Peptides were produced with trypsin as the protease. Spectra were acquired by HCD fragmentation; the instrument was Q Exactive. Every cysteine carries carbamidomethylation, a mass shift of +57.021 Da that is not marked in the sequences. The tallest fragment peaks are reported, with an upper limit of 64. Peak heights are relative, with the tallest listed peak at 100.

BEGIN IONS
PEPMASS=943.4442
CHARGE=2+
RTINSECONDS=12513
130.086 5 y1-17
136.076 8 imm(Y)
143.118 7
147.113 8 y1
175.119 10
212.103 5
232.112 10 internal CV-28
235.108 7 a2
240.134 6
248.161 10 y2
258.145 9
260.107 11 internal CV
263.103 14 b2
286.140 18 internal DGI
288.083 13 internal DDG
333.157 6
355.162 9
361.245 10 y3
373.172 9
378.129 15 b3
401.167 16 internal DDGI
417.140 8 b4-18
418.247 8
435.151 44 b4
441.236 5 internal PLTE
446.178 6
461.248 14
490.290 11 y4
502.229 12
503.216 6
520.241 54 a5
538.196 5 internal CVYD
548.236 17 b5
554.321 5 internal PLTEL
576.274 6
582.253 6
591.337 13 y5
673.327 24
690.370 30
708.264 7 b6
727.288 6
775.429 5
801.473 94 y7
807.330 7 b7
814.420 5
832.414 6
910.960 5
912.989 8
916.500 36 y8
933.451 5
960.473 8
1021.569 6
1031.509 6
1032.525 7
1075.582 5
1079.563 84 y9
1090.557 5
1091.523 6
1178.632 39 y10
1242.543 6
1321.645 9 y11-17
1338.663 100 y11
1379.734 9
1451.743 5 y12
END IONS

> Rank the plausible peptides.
{"FDDGICVYDPLTELTK": "90%"}

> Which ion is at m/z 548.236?
The ion at m/z 548.236 is b5, corresponding to the first 5 residues (FDDGI), charge 1+.

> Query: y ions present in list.
y1, y2, y3, y4, y5, y7, y8, y9, y10, y11 and y12.